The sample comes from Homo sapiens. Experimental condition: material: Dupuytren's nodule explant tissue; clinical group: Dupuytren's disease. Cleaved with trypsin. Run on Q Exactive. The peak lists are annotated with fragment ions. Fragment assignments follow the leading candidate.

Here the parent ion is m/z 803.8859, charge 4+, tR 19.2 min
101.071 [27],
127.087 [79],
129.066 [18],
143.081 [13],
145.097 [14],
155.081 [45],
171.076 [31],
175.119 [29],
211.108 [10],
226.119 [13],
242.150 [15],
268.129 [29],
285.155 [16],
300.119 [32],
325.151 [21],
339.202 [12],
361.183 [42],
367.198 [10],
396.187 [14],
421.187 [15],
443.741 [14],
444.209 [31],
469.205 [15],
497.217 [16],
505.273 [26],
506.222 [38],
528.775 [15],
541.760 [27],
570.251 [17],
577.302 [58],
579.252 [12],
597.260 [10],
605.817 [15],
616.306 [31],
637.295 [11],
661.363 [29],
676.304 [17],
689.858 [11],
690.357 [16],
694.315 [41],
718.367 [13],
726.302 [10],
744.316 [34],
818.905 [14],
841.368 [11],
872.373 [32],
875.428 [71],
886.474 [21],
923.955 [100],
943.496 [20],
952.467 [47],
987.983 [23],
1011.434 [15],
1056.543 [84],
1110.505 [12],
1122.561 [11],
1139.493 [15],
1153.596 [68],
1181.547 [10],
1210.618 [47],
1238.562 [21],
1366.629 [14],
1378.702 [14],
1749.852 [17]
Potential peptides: unidentified
Precursor neutral mass: 3211.514 Da